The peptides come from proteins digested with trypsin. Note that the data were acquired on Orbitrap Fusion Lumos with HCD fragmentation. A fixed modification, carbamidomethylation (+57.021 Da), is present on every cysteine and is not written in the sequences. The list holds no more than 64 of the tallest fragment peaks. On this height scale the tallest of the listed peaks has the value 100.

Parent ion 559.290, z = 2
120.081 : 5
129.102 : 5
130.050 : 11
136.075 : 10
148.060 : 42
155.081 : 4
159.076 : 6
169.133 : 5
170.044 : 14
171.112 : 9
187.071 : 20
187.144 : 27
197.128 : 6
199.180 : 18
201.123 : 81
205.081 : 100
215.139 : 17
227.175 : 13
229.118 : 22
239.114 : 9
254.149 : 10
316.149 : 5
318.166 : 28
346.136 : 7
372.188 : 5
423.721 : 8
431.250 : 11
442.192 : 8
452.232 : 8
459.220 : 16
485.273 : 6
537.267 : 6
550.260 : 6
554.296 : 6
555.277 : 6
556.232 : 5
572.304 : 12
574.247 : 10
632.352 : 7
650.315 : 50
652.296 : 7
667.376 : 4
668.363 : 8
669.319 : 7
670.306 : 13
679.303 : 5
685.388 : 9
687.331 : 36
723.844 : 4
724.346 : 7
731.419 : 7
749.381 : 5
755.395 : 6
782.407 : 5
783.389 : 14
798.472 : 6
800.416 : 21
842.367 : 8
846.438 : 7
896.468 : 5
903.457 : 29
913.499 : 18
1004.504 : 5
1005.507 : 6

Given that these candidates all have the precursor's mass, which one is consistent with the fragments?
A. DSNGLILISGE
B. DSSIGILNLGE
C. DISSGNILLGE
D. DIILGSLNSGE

Pick C, DISSGNILLGE. For the b and y ions, the match counts are 3 for A, 5 for B, 10 for C and 4 for D.

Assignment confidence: very strong
Fragment ions:
130.050  y1-H2O+
148.060  y1+
171.112  int(LG)
187.071  y2-H2O+
199.180  int(IL-CO)
201.123  a2+
205.081  y2+
227.175  int(IL)
229.118  b2+
316.149  b3+
318.166  y3+
346.136  int(SSGN)
372.188  int(SGNI)
431.250  y4+
442.192  b5-H2O+
556.232  b6-H2O+
574.247  b6+
669.319  b7-H2O+
670.306  b7-NH3+
687.331  b7+
782.407  b8-H2O+
783.389  b8-NH3+
800.416  b8+
896.468  b9-NH3+
913.499  b9+